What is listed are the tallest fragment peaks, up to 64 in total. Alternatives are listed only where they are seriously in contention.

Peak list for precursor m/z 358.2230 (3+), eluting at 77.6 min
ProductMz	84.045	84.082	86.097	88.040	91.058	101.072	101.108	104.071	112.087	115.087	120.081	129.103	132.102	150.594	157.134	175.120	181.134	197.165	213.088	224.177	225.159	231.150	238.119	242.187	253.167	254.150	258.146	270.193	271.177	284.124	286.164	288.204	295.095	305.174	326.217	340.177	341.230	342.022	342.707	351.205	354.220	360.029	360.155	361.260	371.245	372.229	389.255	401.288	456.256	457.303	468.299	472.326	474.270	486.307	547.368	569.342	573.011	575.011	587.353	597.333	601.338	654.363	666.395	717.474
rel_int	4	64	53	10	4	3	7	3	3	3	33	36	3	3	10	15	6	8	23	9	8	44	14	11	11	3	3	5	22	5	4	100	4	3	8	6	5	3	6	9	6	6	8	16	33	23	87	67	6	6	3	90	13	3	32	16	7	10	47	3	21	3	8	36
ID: KLFPDAIRL
Match confidence: secure
Calculated monoisotopic mass: 1071.6441 Da | Precursor error: +2.9 ppm | Share of listed intensity explained: 71% | Cleavages seen: 7 of 8 | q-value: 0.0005 | Source protein: Bifunctional apoptosis regulator (BFAR, Q9NZS9) | Location: 93-101 | Taxon: Homo sapiens | Neutral mass: 1071.647 Da | Order not shown by the fragments: K1-L2
Ions assigned: 84.082 = imm K-NH3, 86.097 = imm L/I, 88.040 = imm D, 101.108 = a1, 112.087 = imm R-NH3, 120.081 = imm F, 132.102 = y1, 213.088 = int PD, 224.177 = b2-H2O, 225.159 = b2-NH3, 242.187 = b2, 270.193 = y2-H2O, 271.177 = y2-NH3, 284.124 = int PDA, 288.204 = y2, 341.230 = int AIR, 342.707 = y6++, 360.155 = int FPD, 361.260 = a3, 371.245 = b3-H2O, 372.229 = b3-NH3, 389.255 = b3, 401.288 = y3, 456.256 = int DAIR, 468.299 = b4-H2O, 472.326 = y4, 486.307 = b4, 569.342 = y5-H2O, 587.353 = y5, 601.338 = b5, 654.363 = b6-H2O, 666.395 = y6-H2O

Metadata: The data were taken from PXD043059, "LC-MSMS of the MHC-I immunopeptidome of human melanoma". The sample was sourced from Homo sapiens. Sample details: extract: MHC class I immunoprecipitated peptides. The peptides under study were measured in the absence of a protease digestion step. Instrument = orbitrap.